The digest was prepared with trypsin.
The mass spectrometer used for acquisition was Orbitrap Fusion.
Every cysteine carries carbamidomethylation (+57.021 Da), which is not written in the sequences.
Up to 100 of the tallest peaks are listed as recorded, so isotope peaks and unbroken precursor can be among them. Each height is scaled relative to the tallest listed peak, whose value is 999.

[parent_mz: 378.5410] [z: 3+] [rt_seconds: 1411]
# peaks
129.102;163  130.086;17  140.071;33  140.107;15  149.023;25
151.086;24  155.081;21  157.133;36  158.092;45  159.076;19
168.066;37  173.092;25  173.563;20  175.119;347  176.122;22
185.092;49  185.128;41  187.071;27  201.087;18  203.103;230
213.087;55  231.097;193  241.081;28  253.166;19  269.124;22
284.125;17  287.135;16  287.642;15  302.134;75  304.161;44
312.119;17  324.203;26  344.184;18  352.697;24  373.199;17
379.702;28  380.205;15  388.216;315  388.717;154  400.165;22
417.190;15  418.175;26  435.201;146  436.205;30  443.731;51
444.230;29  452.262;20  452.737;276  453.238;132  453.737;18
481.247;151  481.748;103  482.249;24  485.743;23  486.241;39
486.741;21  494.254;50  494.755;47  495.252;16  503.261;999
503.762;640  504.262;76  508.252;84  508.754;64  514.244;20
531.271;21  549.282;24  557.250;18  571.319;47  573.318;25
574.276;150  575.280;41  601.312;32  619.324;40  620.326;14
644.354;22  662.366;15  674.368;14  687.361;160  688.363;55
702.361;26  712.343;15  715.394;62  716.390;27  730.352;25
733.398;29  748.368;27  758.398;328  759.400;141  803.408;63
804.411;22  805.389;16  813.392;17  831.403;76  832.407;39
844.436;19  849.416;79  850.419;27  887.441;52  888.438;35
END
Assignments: 175.12 y1 +R | 304.16 y2 +E | 435.20 y3 +M | 352.70 y5²⁺ +LR | 388.22 y6²⁺ +A | 452.74 y7²⁺ +E | 503.26 y8²⁺ +T | 158.09 y1-NH3 | 287.14 y2-NH3 | 417.19 y3-H2O | 418.18 y3-NH3 | 574.28 y4-NH3 | 287.64 y4-NH3²⁺ | 687.36 y5-NH3 | 344.18 y5-NH3²⁺ | 758.40 y6-NH3 | 887.44 y7-NH3 | 443.73 y7-H2O²⁺ | 494.25 y8-H2O²⁺ | 157.13 internal AL-CO | 173.09 internal EA-CO | 185.13 internal AL | 201.09 internal EA | 203.10 internal TE-CO | 213.09 internal TE-H2O | 231.10 internal TE | 284.13 internal TEA-H2O | 302.13 internal TEA | 176.12 y1 13C | 388.72 y6²⁺ 13C | 436.21 y3 13C | 444.23 y7-H2O²⁺ 13C | 453.24 y7²⁺ 13C | 453.74 y7²⁺ 13C2 | 494.76 y8-H2O²⁺ 13C | 503.76 y8²⁺ 13C | 504.26 y8²⁺ 13C2 | 575.28 y4-NH3 13C | 688.36 y5-NH3 13C | 759.40 y6-NH3 13C | 888.44 y7-NH3 13C
Candidate: KTEALRMER
Match probability: 50%
Other candidates: KTEAIRMER [50%]
The I/L forms fit the peaks equally well.